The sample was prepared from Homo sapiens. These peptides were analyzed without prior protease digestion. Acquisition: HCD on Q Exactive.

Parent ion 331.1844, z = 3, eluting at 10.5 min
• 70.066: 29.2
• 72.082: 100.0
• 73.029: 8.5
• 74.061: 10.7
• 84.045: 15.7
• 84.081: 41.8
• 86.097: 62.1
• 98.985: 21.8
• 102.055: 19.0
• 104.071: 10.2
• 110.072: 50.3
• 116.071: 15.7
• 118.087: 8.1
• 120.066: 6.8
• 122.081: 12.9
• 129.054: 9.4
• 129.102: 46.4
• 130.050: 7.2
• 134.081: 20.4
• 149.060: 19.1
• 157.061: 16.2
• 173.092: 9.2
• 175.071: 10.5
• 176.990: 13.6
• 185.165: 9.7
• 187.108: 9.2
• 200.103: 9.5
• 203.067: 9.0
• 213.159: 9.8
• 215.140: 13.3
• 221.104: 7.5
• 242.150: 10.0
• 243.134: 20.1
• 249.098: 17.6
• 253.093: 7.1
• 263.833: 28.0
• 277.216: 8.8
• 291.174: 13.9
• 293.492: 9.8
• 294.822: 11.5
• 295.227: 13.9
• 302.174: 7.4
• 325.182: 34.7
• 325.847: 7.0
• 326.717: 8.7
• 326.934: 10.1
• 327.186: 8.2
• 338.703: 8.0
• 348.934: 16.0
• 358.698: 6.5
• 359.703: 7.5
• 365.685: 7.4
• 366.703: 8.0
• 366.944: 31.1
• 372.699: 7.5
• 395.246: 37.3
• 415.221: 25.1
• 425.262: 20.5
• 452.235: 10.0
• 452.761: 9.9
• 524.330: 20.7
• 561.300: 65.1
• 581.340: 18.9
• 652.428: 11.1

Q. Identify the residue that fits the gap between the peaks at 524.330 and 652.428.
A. Measured gap 128.098 versus residue mass 128.095: a match to lysine (K).

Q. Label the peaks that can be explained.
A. 425.26 y3 | 524.33 y4 | 652.43 y5 | 326.72 y5^2 | 395.25 y6^2 | 263.83 y6^3 | 452.76 y7^2 | 302.17 y7^3 | 203.07 b2 | 175.07 a2 | 325.18 parent-H2O^3 | 72.08 V immonium | 84.08 K-NH3 immonium | 86.10 L/I immonium | 110.07 H immonium

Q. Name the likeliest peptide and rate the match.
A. SDHKVHRL
Posterior probability: 99%
Lower-ranked matches: none